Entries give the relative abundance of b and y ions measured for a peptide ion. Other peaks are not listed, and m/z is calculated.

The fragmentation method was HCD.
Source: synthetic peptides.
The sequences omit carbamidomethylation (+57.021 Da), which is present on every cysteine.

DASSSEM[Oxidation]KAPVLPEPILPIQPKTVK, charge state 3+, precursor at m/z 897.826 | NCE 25
147.113: 47 y1
187.071: 23 b2
246.181: 22 y2
274.103: 29 b3
347.229: 24 y3
455.790: 189 y8^2+
462.192: 52 b9^2+
510.719: 88 b10^2+
512.332: 165 y9^2+
560.253: 170 b11^2+
572.377: 140 y5
616.795: 172 b12^2+
617.400: 944 y11^2+
665.321: 66 b13^2+
681.921: 30 y12^2+
700.435: 33 y6
724.245: 37 b7
729.843: 108 b14^2+
730.448: 929 y13^2+
778.369: 68 b15^2+
786.990: 150 y14^2+
813.519: 23 y7
834.911: 91 b16^2+
885.050: 66 y16^2+
891.453: 301 b17^2+
910.572: 999 y8
920.569: 37 y17^2+
923.378: 239 b9
1023.656: 162 y9
1119.499: 205 b11
1136.740: 46 y10
1232.583: 529 b12
1458.678: 52 b14

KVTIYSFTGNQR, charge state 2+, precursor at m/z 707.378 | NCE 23
175.119: 34 y1
228.171: 272 b2
303.178: 16 y2
329.218: 123 b3
417.220: 30 y3
442.302: 291 b4
474.242: 137 y4
575.290: 168 y5
593.796: 29 y10^2+
605.366: 204 b5
643.330: 33 y11^2+
692.398: 83 b6
722.358: 266 y6
809.390: 708 y7
839.466: 66 b7
940.514: 61 b8
972.453: 999 y8
997.535: 15 b9
1085.537: 282 y9
1186.585: 957 y10
1239.637: 14 b11
1285.654: 240 y11

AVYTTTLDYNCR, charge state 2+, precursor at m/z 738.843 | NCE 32
171.113: 397 b2
175.119: 113 y1
334.176: 180 b3
335.150: 80 y2
420.687: 23 y6^2+
435.224: 124 b4
449.193: 224 y3
612.256: 818 y4
727.283: 976 y5
840.367: 735 y6
941.415: 999 y7
1042.462: 974 y8
1143.510: 864 y9
1306.573: 415 y10

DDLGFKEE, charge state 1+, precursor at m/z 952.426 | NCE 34
231.061: 151 b2
277.103: 31 y2
344.145: 335 b3
401.167: 999 b4
405.198: 965 y3
548.235: 182 b5
552.266: 145 y4
609.288: 182 y5
676.330: 30 b6
722.372: 196 y6
805.373: 291 b7
837.399: 75 y7

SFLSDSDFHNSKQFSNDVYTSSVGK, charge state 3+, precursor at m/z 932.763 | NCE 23
147.113: 39 y1
204.134: 195 y2
235.108: 706 b2
303.203: 65 y3
348.192: 297 b3
390.235: 72 y4
435.224: 112 b4
477.267: 104 y5
550.251: 95 b5
578.314: 155 y6
637.283: 55 b6
683.307: 62 b12^2+
716.341: 52 y13^2+
741.378: 334 y7
747.336: 187 b13^2+
752.310: 79 b7
780.389: 64 y14^2+
820.871: 201 b14^2+
823.905: 100 y15^2+
840.446: 183 y8
864.387: 108 b15^2+
880.926: 228 y16^2+
921.408: 339 b16^2+
949.456: 235 y17^2+
955.473: 160 y9
978.922: 147 b17^2+
1022.990: 257 y18^2+
1028.456: 97 b18^2+
1036.437: 119 b9
1069.516: 162 y10
1080.503: 94 y19^2+
1109.987: 74 b19^2+
1124.019: 308 y20^2+
1150.480: 45 b10
1156.548: 258 y11
1181.533: 333 y21^2+
1225.049: 999 y22^2+
1247.543: 41 b22^2+
1281.591: 580 y23^2+
1303.616: 165 y12
1365.607: 68 b12
1431.675: 73 y13

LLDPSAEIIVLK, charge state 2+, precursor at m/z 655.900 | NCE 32
147.113: 100 y1
227.175: 540 b2
260.197: 118 y2
342.202: 441 b3
359.265: 144 y3
472.349: 163 y4
485.303: 758 y9^2+
542.816: 80 y10^2+
585.433: 120 y5
597.324: 44 b6
714.476: 159 y6
726.367: 248 b7
785.513: 209 y7
839.451: 36 b8
872.545: 344 y8
969.598: 999 y9
1084.625: 662 y10
1197.709: 64 y11

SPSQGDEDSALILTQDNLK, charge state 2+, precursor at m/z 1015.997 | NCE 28
147.113: 66 y1
185.092: 154 b2
260.197: 45 y2
272.124: 50 b3
374.240: 131 y3
400.183: 223 b4
457.204: 79 b5
489.267: 148 y4
572.231: 174 b6
617.325: 213 y5
718.373: 766 y6
816.301: 206 b8
831.457: 999 y7
880.439: 56 y16^2+
903.333: 85 b9
923.955: 65 y17^2+
944.541: 464 y8
972.481: 171 y18^2+
974.370: 116 b10
1057.625: 265 y9
1087.454: 191 b11
1128.662: 155 y10
1200.538: 251 b12
1215.694: 205 y11
1313.622: 130 b13
1330.721: 138 y12
1414.670: 15 b14
1459.764: 99 y13
1574.791: 42 y14
1631.812: 141 y15
1846.903: 11 y17

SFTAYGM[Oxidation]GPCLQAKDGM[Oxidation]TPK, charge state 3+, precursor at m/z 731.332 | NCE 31
147.113: 78 y1
235.108: 779 b2
244.166: 513 y2
336.155: 560 b3
345.213: 110 y3
407.193: 153 b4
432.218: 51 y8^2+
492.249: 24 y4
549.270: 232 y5
552.790: 36 y10^2+
570.256: 42 b5
632.805: 33 y11^2+
664.297: 152 y6
681.331: 363 y12^2+
709.842: 859 y13^2+
783.360: 218 y14^2+
792.392: 118 y7
811.870: 999 y15^2+
863.429: 210 y8
893.402: 711 y16^2+
928.921: 296 y17^2+
979.444: 209 y18^2+
991.488: 140 y9
1104.572: 62 y10
1361.655: 40 y12
1418.677: 75 y13

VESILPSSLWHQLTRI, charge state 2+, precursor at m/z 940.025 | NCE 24
229.118: 84 b2
288.203: 39 y2
316.150: 130 b3
389.251: 49 y3
429.234: 246 b4
502.335: 52 y4
542.318: 184 b5
620.844: 13 y10^2+
630.393: 86 y5
669.370: 405 y11^2+
725.912: 201 y12^2+
726.403: 217 b7
767.452: 106 y6
782.454: 47 y13^2+
825.970: 184 y14^2+
874.478: 92 b15^2+
890.491: 51 y15^2+
926.519: 13 b9
953.532: 129 y7
1066.616: 30 y8
1112.599: 19 b10
1153.648: 32 y9
1240.680: 40 y10
1249.658: 33 b11
1337.732: 999 y11
1377.716: 30 b12
1450.817: 127 y12
1490.800: 19 b13
1591.848: 16 b14